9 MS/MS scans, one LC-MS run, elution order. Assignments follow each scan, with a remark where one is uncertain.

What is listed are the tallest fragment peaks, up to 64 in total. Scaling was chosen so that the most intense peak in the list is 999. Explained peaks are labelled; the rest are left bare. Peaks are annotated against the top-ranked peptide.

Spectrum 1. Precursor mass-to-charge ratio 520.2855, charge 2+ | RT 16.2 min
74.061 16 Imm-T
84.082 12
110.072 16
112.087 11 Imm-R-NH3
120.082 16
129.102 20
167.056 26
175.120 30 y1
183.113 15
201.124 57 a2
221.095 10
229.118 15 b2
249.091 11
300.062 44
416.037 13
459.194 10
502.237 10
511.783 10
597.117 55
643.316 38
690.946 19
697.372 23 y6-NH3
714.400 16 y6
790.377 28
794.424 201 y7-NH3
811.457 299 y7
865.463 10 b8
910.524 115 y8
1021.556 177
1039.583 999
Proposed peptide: EVPPTRGQR
ID confidence: likely, 80%

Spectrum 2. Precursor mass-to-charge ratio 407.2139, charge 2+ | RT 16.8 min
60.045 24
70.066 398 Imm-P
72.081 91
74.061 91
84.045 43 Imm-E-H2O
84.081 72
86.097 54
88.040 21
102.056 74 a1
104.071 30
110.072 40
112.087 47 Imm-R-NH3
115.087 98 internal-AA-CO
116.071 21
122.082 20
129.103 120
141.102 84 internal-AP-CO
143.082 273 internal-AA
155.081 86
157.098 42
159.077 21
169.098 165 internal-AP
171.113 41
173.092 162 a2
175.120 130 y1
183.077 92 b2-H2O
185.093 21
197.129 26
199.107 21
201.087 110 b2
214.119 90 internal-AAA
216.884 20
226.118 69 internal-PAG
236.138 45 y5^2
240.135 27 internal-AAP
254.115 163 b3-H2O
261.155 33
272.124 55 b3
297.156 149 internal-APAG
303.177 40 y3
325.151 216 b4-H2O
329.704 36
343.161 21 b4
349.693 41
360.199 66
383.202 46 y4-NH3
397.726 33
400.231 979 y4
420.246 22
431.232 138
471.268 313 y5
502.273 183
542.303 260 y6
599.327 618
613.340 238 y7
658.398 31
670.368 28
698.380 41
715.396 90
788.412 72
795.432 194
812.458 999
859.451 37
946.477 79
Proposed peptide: EAAAAPAGR
ID confidence: probable, 95%
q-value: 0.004; From protein: Lactosylceramide alpha-2,3-sialyltransferase (ST3GAL5, Q9UNP4)

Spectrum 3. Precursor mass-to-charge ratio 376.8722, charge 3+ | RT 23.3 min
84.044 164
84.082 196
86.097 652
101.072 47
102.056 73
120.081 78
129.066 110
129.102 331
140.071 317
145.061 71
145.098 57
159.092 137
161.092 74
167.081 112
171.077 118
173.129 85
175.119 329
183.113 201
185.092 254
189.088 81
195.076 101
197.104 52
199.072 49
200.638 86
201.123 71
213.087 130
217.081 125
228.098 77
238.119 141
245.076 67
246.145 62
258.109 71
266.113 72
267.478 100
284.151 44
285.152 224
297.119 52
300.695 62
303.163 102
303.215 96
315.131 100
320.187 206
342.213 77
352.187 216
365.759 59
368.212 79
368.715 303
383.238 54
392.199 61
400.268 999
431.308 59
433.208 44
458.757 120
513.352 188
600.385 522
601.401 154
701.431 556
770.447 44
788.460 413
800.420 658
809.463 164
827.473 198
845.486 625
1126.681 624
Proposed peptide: unassigned

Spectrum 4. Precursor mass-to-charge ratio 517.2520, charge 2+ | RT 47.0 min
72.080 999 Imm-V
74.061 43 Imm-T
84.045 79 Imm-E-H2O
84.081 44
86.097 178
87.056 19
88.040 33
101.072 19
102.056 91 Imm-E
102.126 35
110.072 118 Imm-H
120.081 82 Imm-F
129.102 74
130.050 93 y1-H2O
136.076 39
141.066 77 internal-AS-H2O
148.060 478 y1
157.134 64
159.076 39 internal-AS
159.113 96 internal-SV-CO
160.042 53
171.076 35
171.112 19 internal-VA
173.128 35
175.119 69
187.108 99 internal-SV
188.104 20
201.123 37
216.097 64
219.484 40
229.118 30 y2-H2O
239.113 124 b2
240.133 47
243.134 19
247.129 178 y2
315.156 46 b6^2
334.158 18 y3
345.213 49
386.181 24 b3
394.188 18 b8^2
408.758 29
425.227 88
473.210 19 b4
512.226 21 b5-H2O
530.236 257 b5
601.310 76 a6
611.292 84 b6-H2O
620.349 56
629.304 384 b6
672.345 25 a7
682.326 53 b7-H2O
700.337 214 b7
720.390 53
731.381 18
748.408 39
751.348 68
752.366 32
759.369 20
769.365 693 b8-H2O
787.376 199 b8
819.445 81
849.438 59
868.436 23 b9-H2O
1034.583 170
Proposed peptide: HTFSGVASVE
ID confidence: confident, 98%
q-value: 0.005; From protein: Alpha-2-HS-glycoprotein (AHSG, P12763)

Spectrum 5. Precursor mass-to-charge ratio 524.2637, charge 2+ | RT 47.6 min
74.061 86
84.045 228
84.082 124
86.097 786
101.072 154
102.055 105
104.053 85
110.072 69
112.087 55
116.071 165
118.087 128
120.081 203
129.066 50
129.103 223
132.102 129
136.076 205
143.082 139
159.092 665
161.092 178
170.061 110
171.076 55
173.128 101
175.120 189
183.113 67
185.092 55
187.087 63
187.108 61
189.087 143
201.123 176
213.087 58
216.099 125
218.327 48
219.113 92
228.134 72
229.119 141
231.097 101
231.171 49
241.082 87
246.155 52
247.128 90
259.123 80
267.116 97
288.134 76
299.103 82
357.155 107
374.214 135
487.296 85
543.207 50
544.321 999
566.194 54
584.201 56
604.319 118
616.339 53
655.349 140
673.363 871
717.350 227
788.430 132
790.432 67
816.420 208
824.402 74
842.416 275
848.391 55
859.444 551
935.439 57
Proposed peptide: unassigned

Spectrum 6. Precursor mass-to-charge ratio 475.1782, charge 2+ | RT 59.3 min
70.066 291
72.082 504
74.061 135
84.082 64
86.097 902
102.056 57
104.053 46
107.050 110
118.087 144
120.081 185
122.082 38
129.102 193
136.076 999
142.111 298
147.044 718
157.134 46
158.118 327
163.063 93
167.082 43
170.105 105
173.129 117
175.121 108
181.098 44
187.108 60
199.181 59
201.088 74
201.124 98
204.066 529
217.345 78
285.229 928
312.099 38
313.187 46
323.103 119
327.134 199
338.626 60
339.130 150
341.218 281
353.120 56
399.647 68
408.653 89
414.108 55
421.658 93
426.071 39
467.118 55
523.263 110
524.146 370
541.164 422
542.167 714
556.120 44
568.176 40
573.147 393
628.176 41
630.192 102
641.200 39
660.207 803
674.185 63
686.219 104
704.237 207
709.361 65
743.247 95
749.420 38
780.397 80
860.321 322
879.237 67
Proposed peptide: no reliable match

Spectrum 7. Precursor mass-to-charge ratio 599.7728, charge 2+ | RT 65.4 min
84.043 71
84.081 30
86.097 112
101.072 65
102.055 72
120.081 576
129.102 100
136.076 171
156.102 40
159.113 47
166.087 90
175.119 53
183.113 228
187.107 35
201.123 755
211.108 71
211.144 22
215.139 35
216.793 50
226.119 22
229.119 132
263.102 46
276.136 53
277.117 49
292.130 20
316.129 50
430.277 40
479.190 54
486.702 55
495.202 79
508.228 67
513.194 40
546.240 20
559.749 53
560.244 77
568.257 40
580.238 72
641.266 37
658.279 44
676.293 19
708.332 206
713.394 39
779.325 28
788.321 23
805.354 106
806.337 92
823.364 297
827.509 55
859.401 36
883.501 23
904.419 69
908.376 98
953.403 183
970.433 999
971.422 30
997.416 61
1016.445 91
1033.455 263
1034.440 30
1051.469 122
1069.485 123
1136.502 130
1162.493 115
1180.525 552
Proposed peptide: not identified

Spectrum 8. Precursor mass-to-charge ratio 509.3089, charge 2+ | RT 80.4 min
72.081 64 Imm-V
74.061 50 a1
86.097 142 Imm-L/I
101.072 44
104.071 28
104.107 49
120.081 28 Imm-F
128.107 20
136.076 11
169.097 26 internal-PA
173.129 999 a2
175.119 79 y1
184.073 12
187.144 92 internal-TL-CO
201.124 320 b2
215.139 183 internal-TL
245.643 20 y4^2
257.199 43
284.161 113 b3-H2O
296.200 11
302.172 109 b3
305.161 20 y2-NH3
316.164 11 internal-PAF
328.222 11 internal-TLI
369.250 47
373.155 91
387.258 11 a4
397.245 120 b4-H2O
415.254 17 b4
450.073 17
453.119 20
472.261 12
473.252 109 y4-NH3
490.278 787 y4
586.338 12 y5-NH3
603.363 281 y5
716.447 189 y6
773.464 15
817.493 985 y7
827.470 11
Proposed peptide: TVTLIPAFR
ID confidence: probable, 90%
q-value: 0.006; From protein: UDP-N-acetylglucosamine--dolichyl-phosphate N-acetylglucosaminephosphotransferase (DPAGT1, Q9H3H5)

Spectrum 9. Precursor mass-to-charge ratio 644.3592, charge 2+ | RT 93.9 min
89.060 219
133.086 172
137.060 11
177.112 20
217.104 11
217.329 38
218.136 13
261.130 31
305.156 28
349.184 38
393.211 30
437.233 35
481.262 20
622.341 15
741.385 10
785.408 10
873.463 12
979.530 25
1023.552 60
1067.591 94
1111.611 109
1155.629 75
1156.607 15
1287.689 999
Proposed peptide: none found

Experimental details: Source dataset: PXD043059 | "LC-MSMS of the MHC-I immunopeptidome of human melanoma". The sample material stems from Homo sapiens. Sample conditions: extract: MHC class I immunoprecipitated peptides. Prep note: protease digestion skipped. Data acquired on orbitrap.